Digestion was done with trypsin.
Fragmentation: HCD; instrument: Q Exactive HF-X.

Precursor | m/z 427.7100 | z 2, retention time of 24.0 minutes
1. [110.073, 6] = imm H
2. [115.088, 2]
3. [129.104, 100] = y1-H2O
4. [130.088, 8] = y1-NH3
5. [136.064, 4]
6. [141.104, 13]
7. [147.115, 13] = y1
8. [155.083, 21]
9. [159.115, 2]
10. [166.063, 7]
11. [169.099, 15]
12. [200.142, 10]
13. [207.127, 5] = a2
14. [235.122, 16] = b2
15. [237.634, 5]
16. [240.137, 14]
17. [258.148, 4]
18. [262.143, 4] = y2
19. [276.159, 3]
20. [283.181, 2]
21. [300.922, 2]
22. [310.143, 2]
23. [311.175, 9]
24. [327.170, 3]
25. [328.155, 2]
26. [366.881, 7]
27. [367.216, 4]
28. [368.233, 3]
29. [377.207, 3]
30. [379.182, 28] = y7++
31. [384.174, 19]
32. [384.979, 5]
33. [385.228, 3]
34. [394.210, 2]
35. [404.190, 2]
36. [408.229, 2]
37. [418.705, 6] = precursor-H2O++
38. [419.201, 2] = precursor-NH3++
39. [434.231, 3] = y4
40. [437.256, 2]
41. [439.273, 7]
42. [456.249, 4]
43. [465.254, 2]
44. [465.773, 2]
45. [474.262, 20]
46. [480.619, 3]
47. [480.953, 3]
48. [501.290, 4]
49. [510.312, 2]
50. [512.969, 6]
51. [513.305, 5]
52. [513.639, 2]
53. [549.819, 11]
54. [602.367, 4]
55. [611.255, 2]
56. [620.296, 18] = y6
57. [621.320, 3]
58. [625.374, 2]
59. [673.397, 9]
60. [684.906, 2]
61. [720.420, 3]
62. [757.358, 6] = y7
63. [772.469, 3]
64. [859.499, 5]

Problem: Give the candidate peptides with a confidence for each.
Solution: {"PHGEATDK": "near certain, 98%"}

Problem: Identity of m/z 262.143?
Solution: The peak at m/z 262.143 belongs to y2, i.e. the last 2 residues (DK), charge 1+.

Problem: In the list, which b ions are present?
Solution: b2.